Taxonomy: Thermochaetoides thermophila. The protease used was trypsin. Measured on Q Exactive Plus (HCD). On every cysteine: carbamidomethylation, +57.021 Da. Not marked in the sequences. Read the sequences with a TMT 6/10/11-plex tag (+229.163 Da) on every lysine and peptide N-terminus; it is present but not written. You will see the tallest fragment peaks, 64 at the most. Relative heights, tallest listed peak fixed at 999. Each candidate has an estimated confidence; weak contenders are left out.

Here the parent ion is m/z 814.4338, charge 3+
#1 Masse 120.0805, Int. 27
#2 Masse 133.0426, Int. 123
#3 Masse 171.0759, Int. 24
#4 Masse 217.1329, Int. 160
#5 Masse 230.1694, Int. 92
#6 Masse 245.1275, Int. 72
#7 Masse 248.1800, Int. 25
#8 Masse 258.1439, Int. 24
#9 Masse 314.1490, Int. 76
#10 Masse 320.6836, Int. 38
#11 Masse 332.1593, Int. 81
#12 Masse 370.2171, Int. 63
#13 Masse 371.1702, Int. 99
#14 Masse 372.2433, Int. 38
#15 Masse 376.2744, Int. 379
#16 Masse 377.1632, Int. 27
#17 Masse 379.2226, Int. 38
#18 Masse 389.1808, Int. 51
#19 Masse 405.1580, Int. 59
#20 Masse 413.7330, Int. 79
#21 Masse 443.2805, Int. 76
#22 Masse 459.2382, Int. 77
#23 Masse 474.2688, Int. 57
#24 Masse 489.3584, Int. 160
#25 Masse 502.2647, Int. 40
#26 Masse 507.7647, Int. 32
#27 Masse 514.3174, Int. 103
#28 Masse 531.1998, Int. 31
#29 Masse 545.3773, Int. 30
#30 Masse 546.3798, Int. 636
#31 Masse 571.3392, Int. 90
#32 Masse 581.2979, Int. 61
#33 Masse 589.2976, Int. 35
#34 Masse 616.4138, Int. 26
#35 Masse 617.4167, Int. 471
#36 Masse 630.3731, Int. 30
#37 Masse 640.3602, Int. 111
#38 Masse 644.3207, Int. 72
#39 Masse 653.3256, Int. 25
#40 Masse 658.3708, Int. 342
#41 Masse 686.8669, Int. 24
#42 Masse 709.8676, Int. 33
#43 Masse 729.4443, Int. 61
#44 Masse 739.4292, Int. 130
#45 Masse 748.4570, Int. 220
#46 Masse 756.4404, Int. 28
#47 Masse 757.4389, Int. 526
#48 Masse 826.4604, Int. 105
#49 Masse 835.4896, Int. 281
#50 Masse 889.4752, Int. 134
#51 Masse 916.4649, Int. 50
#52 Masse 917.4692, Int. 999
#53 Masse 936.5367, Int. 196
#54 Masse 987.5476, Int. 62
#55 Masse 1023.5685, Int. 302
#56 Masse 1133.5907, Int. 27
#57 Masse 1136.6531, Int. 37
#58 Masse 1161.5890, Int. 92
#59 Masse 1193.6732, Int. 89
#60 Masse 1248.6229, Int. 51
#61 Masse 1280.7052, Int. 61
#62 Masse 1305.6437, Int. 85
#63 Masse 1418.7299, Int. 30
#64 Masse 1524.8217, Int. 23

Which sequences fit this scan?
AAAAGSVCPFSGLSTSMAGLK 99%

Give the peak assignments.
120.0805 is imm F | 133.0426 is imm C(cam) | 217.1329 is internal PF-28 | 230.1694 is whole tag | 245.1275 is internal PF | 258.1439 is internal SGL | 314.1490 is internal PFS-18 | 332.1593 is internal PFS | 372.2433 is b2 | 376.2744 is y1 | 389.1808 is internal PFSG | 405.1580 is internal CPF | 443.2805 is b3 | 489.3584 is y2 | 502.2647 is internal PFSGL | 514.3174 is b4 | 546.3798 is y3 | 571.3392 is b5 | 589.2976 is internal PFSGLS | 617.4167 is y4 | 630.3731 is a6 | 640.3602 is b6-18 | 658.3708 is b6 | 729.4443 is a7 | 739.4292 is b7-18 | 748.4570 is y5 | 757.4389 is b7 | 835.4896 is y6 | 889.4752 is a8 | 917.4692 is b8 | 936.5367 is y7 | 1023.5685 is y8 | 1133.5907 is a10 | 1136.6531 is y9 | 1161.5890 is b10 | 1193.6732 is y10 | 1248.6229 is b11 | 1280.7052 is y11 | 1305.6437 is b12 | 1418.7299 is b13 | 1524.8217 is y13

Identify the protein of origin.
Globin-sensor domain-containing protein (CTHT_0003760, G0RZQ1, Chaetomium thermophilum), residues 249 to 269.

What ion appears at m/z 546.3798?
m/z 546.3798 is assigned as y3, that is, the last 3 residues (GLK), charge 1+.

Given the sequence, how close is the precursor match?
The computed m/z is 814.4359; the error is therefore -2.6 ppm.